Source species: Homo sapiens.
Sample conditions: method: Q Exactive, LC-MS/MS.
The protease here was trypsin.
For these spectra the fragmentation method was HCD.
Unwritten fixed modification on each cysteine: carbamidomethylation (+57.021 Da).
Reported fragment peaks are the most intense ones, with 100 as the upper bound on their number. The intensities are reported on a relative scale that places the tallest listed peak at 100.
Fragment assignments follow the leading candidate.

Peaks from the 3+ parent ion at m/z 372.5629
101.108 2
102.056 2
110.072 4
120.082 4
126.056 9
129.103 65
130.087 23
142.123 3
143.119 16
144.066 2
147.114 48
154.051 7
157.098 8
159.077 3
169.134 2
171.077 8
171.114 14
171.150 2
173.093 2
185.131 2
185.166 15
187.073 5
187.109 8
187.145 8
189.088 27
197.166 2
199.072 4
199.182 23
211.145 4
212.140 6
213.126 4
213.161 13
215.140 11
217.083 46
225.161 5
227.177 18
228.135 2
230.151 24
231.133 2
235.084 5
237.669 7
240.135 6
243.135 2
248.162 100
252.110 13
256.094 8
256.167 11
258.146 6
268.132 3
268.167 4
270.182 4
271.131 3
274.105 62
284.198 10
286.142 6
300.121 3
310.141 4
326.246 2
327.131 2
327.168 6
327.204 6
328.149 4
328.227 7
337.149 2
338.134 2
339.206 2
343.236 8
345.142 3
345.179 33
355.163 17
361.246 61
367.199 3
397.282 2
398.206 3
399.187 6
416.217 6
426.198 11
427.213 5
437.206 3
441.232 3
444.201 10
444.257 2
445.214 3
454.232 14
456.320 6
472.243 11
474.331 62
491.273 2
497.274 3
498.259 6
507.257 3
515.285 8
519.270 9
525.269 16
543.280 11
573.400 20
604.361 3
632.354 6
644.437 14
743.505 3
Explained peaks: {"imm. K": 101.108, "imm. E": 102.056, "y1-H2O": 129.103, "y1-NH3": 130.087, "internal VA-CO": 143.119, "y1": 147.114, "internal GV": 157.098, "internal EG-CO": 159.077, "internal VA": 171.114, "internal VL-CO": 185.166, "internal EG": 187.073, "internal LT-CO": 187.145, "a2": 189.088, "b2-H2O": 199.072, "internal LL-CO": 199.182, "internal VL": 213.161, "internal LT": 215.140, "b2": 217.083, "internal LL": 227.177, "y2-H2O": 230.151, "y2-NH3": 231.133, "y4++": 237.669, "y2": 248.162, "b3-H2O": 256.094, "internal GVV": 256.167, "internal EGV-H2O": 268.132, "internal VVA": 270.182, "b3": 274.105, "internal AVL": 284.198, "internal EGV": 286.142, "internal VLL": 326.246, "internal GVVA": 327.204, "internal LLT": 328.227, "y3-H2O": 343.236, "b4-H2O": 355.163, "y3": 361.246, "internal AVLL": 397.282, "b5-H2O": 454.232, "y4-H2O": 456.320, "b5": 472.243, "y4": 474.331, "a6": 515.285, "b6-H2O": 525.269, "b6": 543.280, "y5": 573.400, "y6": 644.437, "y7": 743.505}
First choice: SEGVVAVLLTK 99%
Elemental formula: C50H90N12O16 | Calculated monoisotopic mass: 1114.6598 Da | Intensity explained: 76% | Bond coverage: 9 of 10 | Protein match: Fatty acid synthase (FASN, P49327) | Residues: 225-235 | Organism: Homo sapiens | Measured neutral mass: 1114.667 Da